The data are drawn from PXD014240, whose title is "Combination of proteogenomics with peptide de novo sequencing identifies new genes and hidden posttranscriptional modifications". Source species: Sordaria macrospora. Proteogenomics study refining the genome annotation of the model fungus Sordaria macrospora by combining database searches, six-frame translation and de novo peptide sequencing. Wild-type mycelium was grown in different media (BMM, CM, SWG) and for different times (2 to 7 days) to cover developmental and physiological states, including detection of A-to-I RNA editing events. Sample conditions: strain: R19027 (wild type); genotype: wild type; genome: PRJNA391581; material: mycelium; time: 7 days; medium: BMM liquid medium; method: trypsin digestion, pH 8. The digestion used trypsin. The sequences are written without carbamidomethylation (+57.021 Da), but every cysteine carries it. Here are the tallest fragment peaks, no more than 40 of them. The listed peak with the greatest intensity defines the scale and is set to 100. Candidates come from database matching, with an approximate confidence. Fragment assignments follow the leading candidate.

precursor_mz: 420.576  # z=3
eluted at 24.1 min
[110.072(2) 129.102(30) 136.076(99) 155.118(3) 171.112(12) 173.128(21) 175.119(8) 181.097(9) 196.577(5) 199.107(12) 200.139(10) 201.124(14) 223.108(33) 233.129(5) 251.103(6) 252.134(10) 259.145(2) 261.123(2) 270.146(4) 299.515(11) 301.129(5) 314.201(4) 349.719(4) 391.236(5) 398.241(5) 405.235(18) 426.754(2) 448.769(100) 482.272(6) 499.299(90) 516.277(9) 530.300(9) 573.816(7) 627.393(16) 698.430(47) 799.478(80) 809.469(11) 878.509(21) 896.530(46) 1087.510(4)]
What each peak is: 136.08 (immonium Y), 171.11 (PT-CO internal), 173.13 (a(2)), 175.12 (y(1)), 181.10 (PT-H2O internal), 199.11 (PT internal), 200.14 (AK internal), 201.12 (b(2)), 223.11 (SY-CO internal), 233.13 (YP-CO internal), 251.10 (SY internal), 252.13 (PTA-H2O internal), 261.12 (YP internal), 270.15 (PTA internal), 299.52 (y(8)+++), 314.20 (y(5)++), 349.72 (y(6)++), 391.24 (y(7)-H2O++), 398.24 (PTAK internal), 448.77 (y(8)++), 482.27 (y(4)-NH3), 499.30 (y(4)), 530.30 (y(9)++), 573.82 (y(10)++), 627.39 (y(5)), 698.43 (y(6)), 799.48 (y(7)), 896.53 (y(8))
Peptide: LSYPTAKPNIR
Est. probability: 99%
Competing matches: nothing close
PTMs: none
Molecular formula: C57H94N16O16
Theoretical neutral mass: 1258.7034 Da
Share of listed intensity explained: 86%
Backbone bonds with an ion: 8 of 10
Taxon: Sordaria macrospora
Measured neutral mass: 1258.706 Da
Residues the ladder does not order: P8-I10